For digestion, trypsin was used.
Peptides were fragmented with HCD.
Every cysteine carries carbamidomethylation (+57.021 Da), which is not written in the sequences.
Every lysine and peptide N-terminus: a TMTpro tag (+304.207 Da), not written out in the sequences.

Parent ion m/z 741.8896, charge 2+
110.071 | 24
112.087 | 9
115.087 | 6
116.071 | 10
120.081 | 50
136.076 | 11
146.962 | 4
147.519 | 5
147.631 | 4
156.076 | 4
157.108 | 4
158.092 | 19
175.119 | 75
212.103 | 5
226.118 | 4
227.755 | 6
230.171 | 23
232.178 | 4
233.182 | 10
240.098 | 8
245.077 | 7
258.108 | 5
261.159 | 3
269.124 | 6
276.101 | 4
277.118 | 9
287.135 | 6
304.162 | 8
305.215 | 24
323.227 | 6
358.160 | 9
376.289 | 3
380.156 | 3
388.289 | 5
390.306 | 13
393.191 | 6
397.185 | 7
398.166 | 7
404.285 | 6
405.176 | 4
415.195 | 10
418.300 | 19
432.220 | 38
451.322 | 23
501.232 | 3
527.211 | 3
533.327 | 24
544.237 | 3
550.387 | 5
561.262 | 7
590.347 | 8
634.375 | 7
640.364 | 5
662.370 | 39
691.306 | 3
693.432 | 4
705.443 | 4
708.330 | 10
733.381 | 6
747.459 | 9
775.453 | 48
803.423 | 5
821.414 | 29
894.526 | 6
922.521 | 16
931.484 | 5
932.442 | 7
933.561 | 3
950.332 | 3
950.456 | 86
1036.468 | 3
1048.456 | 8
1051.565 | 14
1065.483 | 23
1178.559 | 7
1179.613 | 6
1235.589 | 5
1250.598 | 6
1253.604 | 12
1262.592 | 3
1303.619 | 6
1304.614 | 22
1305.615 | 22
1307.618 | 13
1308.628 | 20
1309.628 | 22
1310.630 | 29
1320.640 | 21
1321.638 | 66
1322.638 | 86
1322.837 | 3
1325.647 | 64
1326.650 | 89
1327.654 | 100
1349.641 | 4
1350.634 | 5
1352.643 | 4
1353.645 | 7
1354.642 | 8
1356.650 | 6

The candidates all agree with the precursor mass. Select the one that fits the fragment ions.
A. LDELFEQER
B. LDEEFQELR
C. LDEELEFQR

LDELFEQER, candidate A. b and y ions matched: 15 for A, 7 for B and 7 for C.

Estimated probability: 99%
Annotation: 950.456 y7; 175.119 y1; 120.081 imm F; 775.453 b4; 662.370 b3; 432.220 y3; 821.414 y6; 305.215 whole tag; 533.327 b2; 1065.483 y8; 158.092 y1-NH3; 418.300 b1; 922.521 b5; 1051.565 b6; 390.306 a1; 708.330 y5; 415.195 y3-NH3; 747.459 a4; 112.087 imm R-NH3; 358.160 int. DEL; 304.162 y2; 1048.456 y8-NH3; 932.442 y7-H2O; 561.262 y4; 634.375 a3; 287.135 y2-NH3; 733.381 precursor-NH3++; 1179.613 b7; 894.526 a5; 405.176 int. FEQ; 157.108 y1-H2O; 691.306 y5-NH3; 544.237 y4-NH3